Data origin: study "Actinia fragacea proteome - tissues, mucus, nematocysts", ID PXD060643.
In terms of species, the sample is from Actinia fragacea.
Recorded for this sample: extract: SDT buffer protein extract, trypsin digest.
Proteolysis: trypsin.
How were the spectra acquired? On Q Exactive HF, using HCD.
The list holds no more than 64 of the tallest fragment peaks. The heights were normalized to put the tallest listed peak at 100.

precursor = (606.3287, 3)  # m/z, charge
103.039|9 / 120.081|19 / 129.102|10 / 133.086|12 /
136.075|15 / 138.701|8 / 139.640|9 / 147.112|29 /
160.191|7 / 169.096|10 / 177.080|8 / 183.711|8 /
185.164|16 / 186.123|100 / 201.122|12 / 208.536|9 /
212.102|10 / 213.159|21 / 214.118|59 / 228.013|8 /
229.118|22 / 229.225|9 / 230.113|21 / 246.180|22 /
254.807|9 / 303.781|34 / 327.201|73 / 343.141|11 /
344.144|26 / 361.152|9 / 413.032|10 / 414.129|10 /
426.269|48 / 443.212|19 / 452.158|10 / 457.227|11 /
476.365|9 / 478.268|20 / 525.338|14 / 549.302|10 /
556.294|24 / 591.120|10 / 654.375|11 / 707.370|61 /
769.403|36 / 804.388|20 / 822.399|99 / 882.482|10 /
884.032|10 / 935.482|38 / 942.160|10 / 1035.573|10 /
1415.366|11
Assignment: NVLVVEDIIDTGATMVK
Certainty: 99%
Modifications: none
Molecular formula: C79H137N19O27S
Calculated mass: 1815.9652 Da
Error: -0.5 ppm
Bonds covered: 13 of 16
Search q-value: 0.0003
Observed mass: 1815.964 Da
Ions assigned:
129.10,y_1-H2O
147.11,y_1
185.16,internal VL-CO
186.12,a_2
201.12,internal VE-CO
212.10,internal TGA-H2O
213.16,internal VL
214.12,b_2
229.12,internal VE
230.11,internal TGA
246.18,y_2
327.20,b_3
344.14,internal VED
361.15,internal GATM
426.27,b_4
443.21,internal VVED
457.23,internal VEDI
478.27,y_4
525.34,b_5
549.30,y_5
654.38,b_6
707.37,y_7
769.40,b_7
804.39,y_8-H2O
822.40,y_8
882.48,b_8
935.48,y_9